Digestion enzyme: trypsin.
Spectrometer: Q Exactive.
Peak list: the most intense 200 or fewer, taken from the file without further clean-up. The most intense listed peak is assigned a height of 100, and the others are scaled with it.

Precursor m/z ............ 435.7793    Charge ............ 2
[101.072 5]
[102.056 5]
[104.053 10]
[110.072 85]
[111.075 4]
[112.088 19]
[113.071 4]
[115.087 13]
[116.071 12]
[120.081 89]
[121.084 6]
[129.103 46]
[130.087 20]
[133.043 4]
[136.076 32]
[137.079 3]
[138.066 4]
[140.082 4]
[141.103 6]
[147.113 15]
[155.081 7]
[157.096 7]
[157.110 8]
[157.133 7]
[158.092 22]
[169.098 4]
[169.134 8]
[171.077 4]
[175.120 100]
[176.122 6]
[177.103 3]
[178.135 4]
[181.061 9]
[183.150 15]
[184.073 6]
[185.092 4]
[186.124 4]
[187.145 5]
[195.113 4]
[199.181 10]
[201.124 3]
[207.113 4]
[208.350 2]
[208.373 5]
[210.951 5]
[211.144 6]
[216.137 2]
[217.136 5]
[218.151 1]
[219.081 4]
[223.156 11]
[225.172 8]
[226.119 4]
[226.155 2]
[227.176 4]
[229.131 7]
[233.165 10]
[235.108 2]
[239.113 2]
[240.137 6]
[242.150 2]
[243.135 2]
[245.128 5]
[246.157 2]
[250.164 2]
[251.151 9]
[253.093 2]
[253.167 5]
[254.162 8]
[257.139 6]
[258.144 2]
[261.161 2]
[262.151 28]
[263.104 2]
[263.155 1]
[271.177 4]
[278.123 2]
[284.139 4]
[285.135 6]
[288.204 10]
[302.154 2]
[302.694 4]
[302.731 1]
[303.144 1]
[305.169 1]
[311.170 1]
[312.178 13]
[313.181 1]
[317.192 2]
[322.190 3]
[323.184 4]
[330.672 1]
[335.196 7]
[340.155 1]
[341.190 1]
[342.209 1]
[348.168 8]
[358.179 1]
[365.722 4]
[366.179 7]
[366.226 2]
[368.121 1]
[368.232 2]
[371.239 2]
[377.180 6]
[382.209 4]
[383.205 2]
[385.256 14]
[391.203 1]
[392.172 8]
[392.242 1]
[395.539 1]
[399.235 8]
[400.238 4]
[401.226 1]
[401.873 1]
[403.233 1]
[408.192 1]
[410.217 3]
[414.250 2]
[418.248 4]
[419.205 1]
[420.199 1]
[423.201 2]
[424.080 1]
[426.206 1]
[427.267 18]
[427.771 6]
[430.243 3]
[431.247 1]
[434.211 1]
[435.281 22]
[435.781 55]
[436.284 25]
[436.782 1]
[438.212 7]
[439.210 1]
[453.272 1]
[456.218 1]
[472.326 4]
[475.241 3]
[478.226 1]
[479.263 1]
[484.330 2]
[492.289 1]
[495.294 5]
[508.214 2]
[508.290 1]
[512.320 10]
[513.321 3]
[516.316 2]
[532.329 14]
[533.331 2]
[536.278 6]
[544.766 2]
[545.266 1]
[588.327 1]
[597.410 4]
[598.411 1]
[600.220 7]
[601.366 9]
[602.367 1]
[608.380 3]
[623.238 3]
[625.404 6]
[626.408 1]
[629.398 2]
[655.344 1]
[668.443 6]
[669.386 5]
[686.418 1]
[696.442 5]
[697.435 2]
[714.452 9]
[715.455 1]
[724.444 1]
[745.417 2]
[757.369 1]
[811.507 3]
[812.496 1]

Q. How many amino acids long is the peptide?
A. It has 7 residues.

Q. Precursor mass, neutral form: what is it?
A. Evaluating 2 × (m/z − 1.00728) gives 869.544 Da.

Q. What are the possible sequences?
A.
1. RIEIIAR (prob. 99%)

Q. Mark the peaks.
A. 102.056 is imm(E) | 112.088 is imm(R-NH3) | 157.110 is y1-H2O | 158.092 is y1-NH3 | 175.120 is y1 | 176.122 is y1+i | 229.131 is y2-NH3 | 246.157 is y2 | 253.167 is b2-NH3 | 371.239 is a3 | 382.209 is b3-NH3 | 399.235 is b3 | 400.238 is b3+i | 427.267 is p-NH3²⁺ | 427.771 is p-NH3²⁺+i | 435.781 is p²⁺ | 436.284 is p²⁺+i | 436.782 is p²⁺+2i | 472.326 is y4 | 495.294 is b4-NH3 | 512.320 is b4 | 513.321 is b4+i | 597.410 is a5 | 598.411 is a5+i | 601.366 is y5 | 602.367 is y5+i | 608.380 is b5-NH3 | 625.404 is b5 | 626.408 is b5+i | 668.443 is a6 | 696.442 is b6 | 714.452 is y6 | 715.455 is y6+i

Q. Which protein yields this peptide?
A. Large ribosomal subunit protein eL32 (crp-63, Q7RXY1), residues 106 to 112.

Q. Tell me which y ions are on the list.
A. y1, y2, y4, y5 and y6.

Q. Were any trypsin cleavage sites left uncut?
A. The sequence shows 1: after R1.